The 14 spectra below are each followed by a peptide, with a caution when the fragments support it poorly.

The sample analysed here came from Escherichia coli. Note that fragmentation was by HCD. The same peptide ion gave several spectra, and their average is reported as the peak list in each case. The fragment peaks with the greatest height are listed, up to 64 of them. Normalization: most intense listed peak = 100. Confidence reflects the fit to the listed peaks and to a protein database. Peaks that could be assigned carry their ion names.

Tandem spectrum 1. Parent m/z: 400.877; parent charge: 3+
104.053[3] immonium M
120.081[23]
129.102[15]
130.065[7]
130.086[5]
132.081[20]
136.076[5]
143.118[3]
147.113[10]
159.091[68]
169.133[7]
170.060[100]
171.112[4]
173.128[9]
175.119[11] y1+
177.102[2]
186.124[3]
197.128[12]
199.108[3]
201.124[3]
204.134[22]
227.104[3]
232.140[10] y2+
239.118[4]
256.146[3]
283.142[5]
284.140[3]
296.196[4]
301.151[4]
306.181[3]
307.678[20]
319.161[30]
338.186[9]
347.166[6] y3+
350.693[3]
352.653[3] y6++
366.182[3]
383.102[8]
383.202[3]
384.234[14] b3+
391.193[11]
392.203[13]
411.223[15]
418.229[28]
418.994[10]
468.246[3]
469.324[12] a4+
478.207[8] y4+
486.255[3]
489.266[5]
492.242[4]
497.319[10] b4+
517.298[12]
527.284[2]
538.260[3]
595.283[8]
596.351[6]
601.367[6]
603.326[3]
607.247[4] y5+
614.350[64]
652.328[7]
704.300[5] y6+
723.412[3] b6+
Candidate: RLNIPEMN(deam)GR
Match probability: 90%

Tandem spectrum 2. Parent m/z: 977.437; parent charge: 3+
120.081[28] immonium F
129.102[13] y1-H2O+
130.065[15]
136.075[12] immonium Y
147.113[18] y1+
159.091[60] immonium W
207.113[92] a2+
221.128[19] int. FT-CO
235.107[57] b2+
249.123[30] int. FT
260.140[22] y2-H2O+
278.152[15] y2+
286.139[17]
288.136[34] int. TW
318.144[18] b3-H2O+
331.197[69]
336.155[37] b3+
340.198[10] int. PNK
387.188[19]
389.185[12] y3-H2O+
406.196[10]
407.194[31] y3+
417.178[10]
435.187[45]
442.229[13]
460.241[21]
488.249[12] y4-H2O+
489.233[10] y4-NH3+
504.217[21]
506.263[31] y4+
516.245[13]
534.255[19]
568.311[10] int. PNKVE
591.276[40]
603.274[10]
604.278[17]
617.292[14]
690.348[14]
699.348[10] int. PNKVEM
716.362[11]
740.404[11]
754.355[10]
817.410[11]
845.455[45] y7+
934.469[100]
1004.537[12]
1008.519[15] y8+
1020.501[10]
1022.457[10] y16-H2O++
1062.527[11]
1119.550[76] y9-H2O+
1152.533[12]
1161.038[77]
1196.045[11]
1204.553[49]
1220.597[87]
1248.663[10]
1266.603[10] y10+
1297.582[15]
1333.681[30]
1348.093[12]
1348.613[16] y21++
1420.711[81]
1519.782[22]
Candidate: SFTWSPYLN(deam)HEWDEEYPNKVEMK
Match probability: 90%
Source protein: 2-oxoglutarate dehydrogenase E1 component (sucA, P0AFG3)
Taxon: Escherichia coli

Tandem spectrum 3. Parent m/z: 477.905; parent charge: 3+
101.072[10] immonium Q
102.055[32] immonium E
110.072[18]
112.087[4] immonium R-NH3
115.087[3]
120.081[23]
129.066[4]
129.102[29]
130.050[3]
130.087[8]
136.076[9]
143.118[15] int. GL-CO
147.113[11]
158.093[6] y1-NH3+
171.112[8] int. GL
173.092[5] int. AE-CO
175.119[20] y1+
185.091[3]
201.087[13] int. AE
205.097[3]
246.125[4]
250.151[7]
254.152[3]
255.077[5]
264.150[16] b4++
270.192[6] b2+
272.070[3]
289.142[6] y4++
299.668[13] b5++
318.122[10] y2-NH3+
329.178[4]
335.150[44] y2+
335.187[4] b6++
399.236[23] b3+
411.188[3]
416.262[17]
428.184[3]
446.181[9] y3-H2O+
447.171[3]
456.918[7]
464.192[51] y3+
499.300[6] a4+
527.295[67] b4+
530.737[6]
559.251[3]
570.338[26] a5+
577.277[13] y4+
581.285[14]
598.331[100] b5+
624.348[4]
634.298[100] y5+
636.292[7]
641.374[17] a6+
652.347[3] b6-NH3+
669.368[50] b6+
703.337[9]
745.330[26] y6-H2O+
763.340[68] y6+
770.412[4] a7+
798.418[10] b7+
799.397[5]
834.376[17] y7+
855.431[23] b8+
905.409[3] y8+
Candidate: RIEQAAEGLEC(cam)R
Match probability: 99%
Source protein: Alanine racemase, catabolic (dadX, P29012)
Taxon: Escherichia coli

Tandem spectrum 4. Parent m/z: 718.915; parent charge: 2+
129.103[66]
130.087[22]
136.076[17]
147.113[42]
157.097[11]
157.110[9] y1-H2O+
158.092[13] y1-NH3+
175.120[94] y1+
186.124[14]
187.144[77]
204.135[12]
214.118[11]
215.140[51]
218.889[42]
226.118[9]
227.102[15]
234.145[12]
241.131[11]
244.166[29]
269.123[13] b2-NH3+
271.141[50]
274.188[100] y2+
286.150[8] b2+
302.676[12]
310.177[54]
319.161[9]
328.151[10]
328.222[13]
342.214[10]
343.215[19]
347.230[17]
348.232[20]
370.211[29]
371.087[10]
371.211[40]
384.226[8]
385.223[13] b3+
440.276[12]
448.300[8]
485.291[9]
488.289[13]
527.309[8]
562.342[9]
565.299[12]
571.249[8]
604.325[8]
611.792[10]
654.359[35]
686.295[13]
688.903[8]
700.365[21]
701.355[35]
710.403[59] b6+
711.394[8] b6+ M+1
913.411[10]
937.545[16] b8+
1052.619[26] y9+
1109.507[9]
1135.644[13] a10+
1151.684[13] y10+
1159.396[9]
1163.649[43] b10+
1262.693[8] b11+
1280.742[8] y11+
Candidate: REVPVEVKPEVR
Match probability: 99%
Source protein: Autonomous glycyl radical cofactor (grcA, P68066)
Taxon: Escherichia coli

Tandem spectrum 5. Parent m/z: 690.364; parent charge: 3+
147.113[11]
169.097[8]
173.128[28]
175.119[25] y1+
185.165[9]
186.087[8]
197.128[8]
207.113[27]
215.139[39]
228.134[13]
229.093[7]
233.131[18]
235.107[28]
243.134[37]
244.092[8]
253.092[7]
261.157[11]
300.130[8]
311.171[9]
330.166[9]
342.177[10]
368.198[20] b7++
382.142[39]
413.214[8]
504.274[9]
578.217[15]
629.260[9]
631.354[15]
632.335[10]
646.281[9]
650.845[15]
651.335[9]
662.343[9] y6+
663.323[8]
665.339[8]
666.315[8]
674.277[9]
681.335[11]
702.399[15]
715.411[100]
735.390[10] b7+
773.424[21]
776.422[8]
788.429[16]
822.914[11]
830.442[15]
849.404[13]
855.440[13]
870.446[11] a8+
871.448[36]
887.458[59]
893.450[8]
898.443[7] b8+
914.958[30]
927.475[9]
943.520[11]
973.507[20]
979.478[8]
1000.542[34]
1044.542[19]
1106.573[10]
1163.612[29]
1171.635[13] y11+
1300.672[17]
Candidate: RLAEAGHYPAIDIEASISR
Match probability: 60%

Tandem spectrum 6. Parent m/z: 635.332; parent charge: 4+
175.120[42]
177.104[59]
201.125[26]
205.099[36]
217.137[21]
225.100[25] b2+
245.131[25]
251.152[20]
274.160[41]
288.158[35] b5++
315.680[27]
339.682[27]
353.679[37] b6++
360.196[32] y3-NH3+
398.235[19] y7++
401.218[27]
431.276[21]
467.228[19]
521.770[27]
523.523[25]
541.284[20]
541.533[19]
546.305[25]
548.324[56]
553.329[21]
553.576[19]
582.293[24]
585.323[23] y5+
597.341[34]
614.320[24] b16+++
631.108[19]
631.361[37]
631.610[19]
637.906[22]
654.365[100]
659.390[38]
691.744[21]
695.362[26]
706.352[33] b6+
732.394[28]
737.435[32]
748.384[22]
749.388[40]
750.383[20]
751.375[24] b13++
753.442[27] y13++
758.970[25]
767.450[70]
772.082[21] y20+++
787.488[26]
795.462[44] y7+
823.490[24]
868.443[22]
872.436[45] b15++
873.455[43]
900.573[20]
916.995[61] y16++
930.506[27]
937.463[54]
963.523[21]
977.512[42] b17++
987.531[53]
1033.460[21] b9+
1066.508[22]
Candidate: SHRPPMPDDLRAQIEPLHAMVK
Match probability: 90%
Source protein: DNA polymerase I (polA, P00582)
Taxon: Escherichia coli

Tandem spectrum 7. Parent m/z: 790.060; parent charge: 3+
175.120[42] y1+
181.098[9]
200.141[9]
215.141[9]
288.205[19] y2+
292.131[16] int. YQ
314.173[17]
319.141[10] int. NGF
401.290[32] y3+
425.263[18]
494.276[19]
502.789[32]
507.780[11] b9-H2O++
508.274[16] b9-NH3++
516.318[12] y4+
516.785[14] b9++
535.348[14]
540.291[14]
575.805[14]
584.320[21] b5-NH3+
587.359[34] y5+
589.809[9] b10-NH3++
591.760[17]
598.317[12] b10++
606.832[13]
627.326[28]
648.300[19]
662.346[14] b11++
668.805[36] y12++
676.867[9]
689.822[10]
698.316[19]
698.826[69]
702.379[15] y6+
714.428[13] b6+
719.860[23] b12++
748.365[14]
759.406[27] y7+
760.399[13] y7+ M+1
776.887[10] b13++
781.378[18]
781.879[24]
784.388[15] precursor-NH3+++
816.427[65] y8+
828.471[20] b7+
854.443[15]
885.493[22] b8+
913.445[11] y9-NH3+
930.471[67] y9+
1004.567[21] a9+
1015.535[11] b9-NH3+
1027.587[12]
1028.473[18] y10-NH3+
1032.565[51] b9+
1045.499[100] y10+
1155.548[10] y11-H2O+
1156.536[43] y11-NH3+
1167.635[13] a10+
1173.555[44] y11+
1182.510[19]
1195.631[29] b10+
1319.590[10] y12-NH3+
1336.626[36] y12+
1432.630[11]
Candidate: RKQTSLNGFYQDNGGDADLLR
Match probability: 99%
Source protein: Cell division protein ZapD (zapD, P36680)
Taxon: Escherichia coli

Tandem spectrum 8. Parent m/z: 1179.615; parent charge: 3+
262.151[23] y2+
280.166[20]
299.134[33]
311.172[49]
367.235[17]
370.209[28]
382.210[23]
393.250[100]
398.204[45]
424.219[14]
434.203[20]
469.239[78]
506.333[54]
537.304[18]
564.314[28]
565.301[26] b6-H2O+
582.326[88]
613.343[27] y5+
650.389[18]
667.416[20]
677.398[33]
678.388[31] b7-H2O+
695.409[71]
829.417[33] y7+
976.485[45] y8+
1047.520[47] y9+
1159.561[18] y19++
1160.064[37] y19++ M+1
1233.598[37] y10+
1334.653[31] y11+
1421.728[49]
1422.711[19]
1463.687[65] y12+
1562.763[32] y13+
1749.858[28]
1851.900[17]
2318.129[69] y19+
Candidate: SPN(deam)VALLPLISIPELETWVETWAFSETIHSR
Match probability: 90%
Source protein: Ribonucleoside-diphosphate reductase 1 subunit beta (nrdB, P69924)
Taxon: Escherichia coli

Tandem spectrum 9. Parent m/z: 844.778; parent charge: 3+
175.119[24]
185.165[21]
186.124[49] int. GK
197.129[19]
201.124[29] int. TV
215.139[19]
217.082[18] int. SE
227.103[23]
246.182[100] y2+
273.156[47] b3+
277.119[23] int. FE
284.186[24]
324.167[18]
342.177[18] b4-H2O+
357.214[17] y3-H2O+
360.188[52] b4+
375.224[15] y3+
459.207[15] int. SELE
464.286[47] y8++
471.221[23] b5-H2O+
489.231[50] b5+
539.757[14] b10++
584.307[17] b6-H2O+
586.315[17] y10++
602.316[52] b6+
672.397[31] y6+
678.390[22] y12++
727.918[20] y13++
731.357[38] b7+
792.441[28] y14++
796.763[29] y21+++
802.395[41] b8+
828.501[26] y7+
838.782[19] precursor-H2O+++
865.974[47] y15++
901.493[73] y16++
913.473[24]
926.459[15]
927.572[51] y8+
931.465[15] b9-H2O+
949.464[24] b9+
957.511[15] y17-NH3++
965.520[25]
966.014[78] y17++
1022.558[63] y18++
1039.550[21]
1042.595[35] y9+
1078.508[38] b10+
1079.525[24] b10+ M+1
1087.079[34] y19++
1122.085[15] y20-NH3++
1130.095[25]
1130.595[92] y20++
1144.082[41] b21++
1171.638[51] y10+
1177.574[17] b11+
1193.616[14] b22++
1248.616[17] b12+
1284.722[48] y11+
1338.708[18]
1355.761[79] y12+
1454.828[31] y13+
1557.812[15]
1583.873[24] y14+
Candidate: SGKSELEAFEVALEN(deam)VRPTVEVK
Match probability: 99%
Source protein: Small ribosomal subunit protein uS7 (rpsG, P02359)
Taxon: Escherichia coli

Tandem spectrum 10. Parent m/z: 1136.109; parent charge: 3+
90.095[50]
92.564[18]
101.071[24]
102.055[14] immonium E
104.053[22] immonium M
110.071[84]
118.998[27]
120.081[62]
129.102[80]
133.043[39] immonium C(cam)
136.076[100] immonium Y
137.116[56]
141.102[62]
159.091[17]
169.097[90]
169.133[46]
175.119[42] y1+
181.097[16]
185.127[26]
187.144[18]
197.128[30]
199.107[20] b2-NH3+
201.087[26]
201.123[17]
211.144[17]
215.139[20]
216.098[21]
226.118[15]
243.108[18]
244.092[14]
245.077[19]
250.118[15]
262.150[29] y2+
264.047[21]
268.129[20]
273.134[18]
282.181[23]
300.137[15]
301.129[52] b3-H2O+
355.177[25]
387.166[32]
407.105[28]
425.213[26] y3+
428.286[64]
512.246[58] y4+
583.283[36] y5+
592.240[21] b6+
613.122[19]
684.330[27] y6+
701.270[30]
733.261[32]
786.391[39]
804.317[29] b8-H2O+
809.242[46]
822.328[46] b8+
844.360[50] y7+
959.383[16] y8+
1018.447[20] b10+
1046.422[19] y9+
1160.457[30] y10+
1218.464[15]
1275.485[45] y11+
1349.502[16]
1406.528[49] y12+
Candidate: SKCSADETPVC(cam)CCMDVGTIMDNSDC(cam)TASYSR
Match probability: 99%
Source protein: UPF0381 protein YfcZ (yfcZ, P0AD33)
Taxon: Escherichia coli

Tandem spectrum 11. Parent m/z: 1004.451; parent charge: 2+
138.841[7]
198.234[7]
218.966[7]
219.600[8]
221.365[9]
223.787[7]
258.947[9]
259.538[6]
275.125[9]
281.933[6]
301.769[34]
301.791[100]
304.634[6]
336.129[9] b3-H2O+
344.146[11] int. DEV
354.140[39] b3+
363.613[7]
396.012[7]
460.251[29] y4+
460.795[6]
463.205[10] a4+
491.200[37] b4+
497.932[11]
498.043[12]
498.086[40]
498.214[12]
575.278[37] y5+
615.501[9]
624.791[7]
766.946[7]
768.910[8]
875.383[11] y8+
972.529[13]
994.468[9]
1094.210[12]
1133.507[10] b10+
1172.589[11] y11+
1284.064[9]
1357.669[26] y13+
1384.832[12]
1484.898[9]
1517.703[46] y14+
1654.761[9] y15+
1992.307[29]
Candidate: SEHHC(cam)GQAIINADDEVGR
Match probability: 90%
Source protein: UDP-N-acetylmuramoyl-L-alanyl-D-glutamate--2,6-diaminopimelate ligase (murE, P22188)
Taxon: Escherichia coli

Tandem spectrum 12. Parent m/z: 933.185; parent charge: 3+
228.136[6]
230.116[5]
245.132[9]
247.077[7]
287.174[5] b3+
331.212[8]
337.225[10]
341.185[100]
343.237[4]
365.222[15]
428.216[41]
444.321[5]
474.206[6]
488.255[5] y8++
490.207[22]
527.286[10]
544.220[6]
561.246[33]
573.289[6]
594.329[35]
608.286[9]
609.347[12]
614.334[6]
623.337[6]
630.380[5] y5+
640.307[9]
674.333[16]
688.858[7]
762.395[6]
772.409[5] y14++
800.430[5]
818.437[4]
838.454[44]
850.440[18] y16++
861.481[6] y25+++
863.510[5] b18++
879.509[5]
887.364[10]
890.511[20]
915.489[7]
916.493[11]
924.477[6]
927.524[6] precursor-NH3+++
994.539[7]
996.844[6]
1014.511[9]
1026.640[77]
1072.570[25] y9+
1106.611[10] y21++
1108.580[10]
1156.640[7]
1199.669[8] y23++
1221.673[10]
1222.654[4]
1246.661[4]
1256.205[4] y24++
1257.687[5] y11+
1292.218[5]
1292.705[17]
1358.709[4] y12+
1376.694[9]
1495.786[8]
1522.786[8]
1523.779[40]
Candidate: SKAISVGDKIVGVGQTGKPMVDVIGWR
Match probability: 90%
Source protein: Tail-specific protease (prc, P23865)
Taxon: Escherichia coli

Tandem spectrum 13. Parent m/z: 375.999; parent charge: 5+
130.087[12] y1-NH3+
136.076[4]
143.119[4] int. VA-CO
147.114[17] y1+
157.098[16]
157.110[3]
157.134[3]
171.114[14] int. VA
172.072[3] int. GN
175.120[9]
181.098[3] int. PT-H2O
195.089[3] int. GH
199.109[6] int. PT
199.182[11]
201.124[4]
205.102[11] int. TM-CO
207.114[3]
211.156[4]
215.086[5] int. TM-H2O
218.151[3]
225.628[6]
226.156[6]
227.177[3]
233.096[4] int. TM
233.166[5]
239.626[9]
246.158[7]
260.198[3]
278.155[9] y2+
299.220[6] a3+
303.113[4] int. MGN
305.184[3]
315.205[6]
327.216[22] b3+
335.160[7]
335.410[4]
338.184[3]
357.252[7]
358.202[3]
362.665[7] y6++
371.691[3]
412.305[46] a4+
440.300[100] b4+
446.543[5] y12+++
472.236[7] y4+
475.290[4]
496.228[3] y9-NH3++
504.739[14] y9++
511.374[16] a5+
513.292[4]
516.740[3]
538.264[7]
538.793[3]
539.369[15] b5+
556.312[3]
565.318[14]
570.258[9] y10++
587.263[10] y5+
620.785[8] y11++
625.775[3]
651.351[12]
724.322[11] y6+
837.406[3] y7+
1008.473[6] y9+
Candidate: RVALVPTMGNLHDGHMK
Match probability: 99%
Source protein: Pantothenate synthetase (panC, P31663)
Taxon: Escherichia coli

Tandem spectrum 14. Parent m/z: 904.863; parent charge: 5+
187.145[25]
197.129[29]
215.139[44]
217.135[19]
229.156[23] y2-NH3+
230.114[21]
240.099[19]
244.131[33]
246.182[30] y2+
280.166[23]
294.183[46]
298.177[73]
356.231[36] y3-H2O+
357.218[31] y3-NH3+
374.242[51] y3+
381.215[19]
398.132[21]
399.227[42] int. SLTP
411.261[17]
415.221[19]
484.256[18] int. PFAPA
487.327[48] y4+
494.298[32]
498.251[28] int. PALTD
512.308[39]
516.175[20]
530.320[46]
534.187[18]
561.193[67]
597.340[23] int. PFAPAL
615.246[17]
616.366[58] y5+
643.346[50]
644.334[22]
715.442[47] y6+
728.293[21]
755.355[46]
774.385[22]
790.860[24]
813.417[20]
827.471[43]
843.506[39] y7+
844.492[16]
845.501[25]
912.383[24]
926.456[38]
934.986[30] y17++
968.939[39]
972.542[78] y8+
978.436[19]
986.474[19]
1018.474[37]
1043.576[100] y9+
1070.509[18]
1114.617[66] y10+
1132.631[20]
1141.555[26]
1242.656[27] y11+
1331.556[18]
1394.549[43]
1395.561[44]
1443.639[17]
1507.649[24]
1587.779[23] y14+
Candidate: SGEDLLRRPEM(ox)TYEKLTSLTPFAPALTDEQAAEQVEIQVK
Match probability: 90%